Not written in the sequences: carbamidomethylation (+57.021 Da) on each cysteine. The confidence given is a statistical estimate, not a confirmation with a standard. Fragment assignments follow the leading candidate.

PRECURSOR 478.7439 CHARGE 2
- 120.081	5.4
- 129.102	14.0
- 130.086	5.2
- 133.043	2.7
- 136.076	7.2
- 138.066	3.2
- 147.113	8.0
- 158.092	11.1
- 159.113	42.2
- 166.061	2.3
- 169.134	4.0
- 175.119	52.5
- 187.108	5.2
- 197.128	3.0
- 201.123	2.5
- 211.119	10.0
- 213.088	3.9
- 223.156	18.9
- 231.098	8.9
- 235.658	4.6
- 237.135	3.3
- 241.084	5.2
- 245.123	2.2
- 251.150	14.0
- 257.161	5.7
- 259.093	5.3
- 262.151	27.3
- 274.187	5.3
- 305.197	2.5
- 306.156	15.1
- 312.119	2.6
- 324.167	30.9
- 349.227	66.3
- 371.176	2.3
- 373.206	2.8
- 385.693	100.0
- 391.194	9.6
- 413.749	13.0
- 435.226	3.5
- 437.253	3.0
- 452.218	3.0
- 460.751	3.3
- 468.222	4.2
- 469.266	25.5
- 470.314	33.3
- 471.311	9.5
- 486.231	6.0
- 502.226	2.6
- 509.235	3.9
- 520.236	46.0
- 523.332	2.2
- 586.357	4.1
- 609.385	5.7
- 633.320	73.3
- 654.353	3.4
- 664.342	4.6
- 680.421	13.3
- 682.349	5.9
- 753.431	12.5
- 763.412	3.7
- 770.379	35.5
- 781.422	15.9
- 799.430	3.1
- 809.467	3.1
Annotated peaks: 158.09 y1-NH3, 159.11 a2, 175.12 y1, 187.11 b2, 223.16 int HI-CO, 231.10 int EE-CO, 237.14 int VH, 241.08 int EE-H2O, 245.12 y2-NH3, 251.15 int HI, 259.09 int EE, 262.15 y2, 306.16 b3-H2O, 324.17 b3, 385.69 y6++, 391.19 y3, 435.23 y7++, 437.25 b4, 502.23 y4-H2O, 509.24 int HIEE, 520.24 y4, 633.32 y5, 770.38 y6
Sequence: SVHIEESR
Est. probability: 0.99
Modified residues: none
Molecular formula: C39H65N13O15
Precursor mass error: +1.0 ppm
Explained intensity: 61%
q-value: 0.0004
Specificity: one end was not made by the enzyme
Stretches of unproven order: none

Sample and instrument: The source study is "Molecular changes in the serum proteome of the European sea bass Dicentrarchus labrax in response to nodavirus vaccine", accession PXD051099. Sample species: Dicentrarchus labrax. The protease here was trypsin. The measurements were made on Orbitrap Exploris 480.